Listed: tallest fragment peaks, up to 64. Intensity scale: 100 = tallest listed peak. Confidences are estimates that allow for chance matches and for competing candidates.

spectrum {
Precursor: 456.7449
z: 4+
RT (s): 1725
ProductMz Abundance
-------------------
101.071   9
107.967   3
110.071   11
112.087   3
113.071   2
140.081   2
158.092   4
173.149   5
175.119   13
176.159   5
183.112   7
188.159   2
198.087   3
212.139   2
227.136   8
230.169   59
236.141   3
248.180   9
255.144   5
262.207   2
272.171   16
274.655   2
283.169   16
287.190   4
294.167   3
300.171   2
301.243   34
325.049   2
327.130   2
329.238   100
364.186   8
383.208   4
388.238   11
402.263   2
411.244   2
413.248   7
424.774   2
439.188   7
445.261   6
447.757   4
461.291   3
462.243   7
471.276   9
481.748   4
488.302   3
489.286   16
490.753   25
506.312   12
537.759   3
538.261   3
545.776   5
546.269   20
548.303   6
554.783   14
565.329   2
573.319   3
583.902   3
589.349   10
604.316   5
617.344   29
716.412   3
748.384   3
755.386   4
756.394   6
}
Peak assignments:
m/z 101.071: imm. Q
m/z 110.071: imm. H
m/z 112.087: imm. R-NH3
m/z 158.092: y(1)-NH3
m/z 175.119: y(1)
m/z 230.169: whole tag
m/z 255.144: y(2)-NH3
m/z 272.171: y(2)
m/z 274.655: y(4)-NH3 2+
m/z 283.169: y(4) 2+
m/z 287.190: b(1)
m/z 294.167: int HR
m/z 383.208: y(6) 2+
m/z 388.238: b(2)
m/z 411.244: y(3)-NH3
m/z 461.291: a(3)
m/z 462.243: y(8) 2+
m/z 471.276: b(3)-H2O
m/z 481.748: y(9)-H2O 2+
m/z 489.286: b(3)
m/z 490.753: y(9) 2+
m/z 545.776: y(10)-H2O 2+
m/z 546.269: y(10)-NH3 2+
m/z 548.303: y(4)-NH3
m/z 554.783: y(10) 2+
m/z 565.329: y(4)
m/z 589.349: a(4)
m/z 604.316: y(11) 2+
m/z 617.344: b(4)
m/z 716.412: b(5)
m/z 748.384: y(6)-NH3
Shortlist:
- [+229.1629]-GTTQVQGGTAEHRPR (secure)
Modified residues: a TMT 6/10/11-plex tag on the N-terminus | Calculated monoisotopic mass: 1822.9601 Da | Cleavages seen: 11 of 14 | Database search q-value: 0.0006 | Protein match: Protein TANC1 (Tanc1, Q0VGY8) | Residues: 1702-1716 | Species: Mus musculus | Order taken from the database: G8-T9, A10-E11, H12-R13

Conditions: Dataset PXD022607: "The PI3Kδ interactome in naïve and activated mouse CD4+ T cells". Sample origin: Mus musculus. Experimental condition: material: CD4+ T cell blasts; extract: streptavidin affinity purification; mixed: p110δ-AviTag vs control pull-down, unstimulated vs TCR-stimulated. Digestion was done with trypsin. Instrument and fragmentation method: Q Exactive Plus, HCD.